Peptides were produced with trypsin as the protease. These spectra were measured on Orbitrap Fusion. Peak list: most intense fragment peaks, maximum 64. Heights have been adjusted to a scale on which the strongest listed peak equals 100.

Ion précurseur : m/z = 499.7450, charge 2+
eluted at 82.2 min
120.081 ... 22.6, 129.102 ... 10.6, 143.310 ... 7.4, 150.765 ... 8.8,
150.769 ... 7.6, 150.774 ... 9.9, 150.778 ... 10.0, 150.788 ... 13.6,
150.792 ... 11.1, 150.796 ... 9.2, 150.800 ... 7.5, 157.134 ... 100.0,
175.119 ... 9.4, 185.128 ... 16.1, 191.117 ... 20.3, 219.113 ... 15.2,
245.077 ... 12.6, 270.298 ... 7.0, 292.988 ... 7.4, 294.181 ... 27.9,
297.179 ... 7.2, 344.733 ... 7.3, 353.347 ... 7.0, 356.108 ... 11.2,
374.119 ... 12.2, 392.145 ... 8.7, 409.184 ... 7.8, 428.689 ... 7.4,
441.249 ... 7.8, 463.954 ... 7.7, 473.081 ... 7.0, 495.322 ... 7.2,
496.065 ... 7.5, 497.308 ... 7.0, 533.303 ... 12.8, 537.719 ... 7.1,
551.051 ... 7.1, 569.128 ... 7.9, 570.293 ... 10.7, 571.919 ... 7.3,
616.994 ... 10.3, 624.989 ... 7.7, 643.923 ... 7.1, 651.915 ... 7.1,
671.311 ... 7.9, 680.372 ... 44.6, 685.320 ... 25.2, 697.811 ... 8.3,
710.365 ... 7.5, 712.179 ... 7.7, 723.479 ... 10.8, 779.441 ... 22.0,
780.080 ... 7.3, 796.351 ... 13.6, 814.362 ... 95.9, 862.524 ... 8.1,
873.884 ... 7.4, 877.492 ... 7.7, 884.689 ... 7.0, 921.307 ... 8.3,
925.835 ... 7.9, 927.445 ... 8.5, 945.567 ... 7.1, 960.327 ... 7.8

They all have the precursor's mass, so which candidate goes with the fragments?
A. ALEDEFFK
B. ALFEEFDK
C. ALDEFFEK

A - ALEDEFFK. Per candidate, the matched b and y ions number 7 for A, 3 for B and 4 for C.

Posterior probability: 99%
Ions assigned: {"immonium F": 120.081, "y1-H2O": 129.102, "a2": 157.134, "b2": 185.128, "y2": 294.181, "int. EDE-H2O": 356.108, "int. EDE": 374.119, "int. DEF": 392.145, "y3": 441.249, "y4": 570.293, "y5": 685.320, "y6-H2O": 796.351, "y6": 814.362, "y7": 927.445}